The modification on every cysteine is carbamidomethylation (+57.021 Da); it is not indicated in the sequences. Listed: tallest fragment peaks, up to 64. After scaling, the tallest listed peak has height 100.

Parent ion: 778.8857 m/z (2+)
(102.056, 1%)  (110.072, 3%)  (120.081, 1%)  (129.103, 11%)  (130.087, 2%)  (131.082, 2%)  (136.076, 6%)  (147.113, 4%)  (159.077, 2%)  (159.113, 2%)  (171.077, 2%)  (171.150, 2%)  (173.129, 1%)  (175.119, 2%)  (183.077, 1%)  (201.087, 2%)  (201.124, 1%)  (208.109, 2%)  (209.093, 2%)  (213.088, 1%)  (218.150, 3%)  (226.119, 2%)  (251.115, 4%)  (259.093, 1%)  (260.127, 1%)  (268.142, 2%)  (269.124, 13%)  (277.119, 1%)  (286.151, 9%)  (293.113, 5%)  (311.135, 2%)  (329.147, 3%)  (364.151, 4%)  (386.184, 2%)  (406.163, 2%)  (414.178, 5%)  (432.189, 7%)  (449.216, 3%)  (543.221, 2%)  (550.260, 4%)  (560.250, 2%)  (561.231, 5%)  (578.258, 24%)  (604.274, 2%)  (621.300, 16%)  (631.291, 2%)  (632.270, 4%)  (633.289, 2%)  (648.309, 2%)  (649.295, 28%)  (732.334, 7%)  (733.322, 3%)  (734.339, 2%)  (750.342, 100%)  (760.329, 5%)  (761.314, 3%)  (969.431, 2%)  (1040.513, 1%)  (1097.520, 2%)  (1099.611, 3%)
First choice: SATSIKECFDTVAK
Confidence in the match: probable, 90%
Precursor mass error: +1.1 ppm
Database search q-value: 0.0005
Source protein: L-lactate dehydrogenase (tca-17, Q7SES6)
Species: Neurospora crassa
Order taken from the database: S1-A2, S4-I5, E7-V12
Peaks accounted for:
(102.056, 1%) [immonium E]  (110.072, 3%) [?]  (120.081, 1%) [immonium F]  (129.103, 11%) [y(1)-H2O]  (130.087, 2%) [y(1)-NH3]  (131.082, 2%) [a(2)]  (136.076, 6%) [?]  (147.113, 4%) [y(1)]  (159.077, 2%) [b(2)]  (159.113, 2%) [?]  (171.077, 2%) [?]  (171.150, 2%) [?]  (173.129, 1%) [?]  (175.119, 2%) [?]  (183.077, 1%) [?]  (201.087, 2%) [?]  (201.124, 1%) [y(2)-NH3]  (208.109, 2%) [?]  (209.093, 2%) [?]  (213.088, 1%) [?]  (218.150, 3%) [y(2)]  (226.119, 2%) [?]  (251.115, 4%) [?]  (259.093, 1%) [?]  (260.127, 1%) [b(3)]  (268.142, 2%) [?]  (269.124, 13%) [?]  (277.119, 1%) [?]  (286.151, 9%) [?]  (293.113, 5%) [?]  (311.135, 2%) [?]  (329.147, 3%) [b(4)-H2O]  (364.151, 4%) [?]  (386.184, 2%) [?]  (406.163, 2%) [?]  (414.178, 5%) [?]  (432.189, 7%) [?]  (449.216, 3%) [?]  (543.221, 2%) [?]  (550.260, 4%) [?]  (560.250, 2%) [?]  (561.231, 5%) [?]  (578.258, 24%) [?]  (604.274, 2%) [?]  (621.300, 16%) [?]  (631.291, 2%) [?]  (632.270, 4%) [?]  (633.289, 2%) [?]  (648.309, 2%) [?]  (649.295, 28%) [?]  (732.334, 7%) [?]  (733.322, 3%) [?]  (734.339, 2%) [?]  (750.342, 100%) [?]  (760.329, 5%) [?]  (761.314, 3%) [?]  (969.431, 2%) [y(8)]  (1040.513, 1%) [?]  (1097.520, 2%) [y(9)]  (1099.611, 3%) [?]

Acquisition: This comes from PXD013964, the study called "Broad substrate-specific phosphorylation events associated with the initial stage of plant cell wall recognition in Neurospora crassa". The biological source of the sample is Neurospora crassa. The study asks how Neurospora crassa changes protein phosphorylation in the first minutes after sensing plant cell wall-related sugars. Sucrose-grown wild-type mycelium was starved briefly, then shifted for 2 min to D-galacturonic acid plus L-rhamnose, D-glucose, D-xylose, cellobiose or glucomannodextrins, or kept for 1 h without carbon, with 4 biological replicates. Global proteome and IMAC-enriched phosphoproteome were measured label-free. Cleavage enzyme: trypsin. Measured on Q Exactive.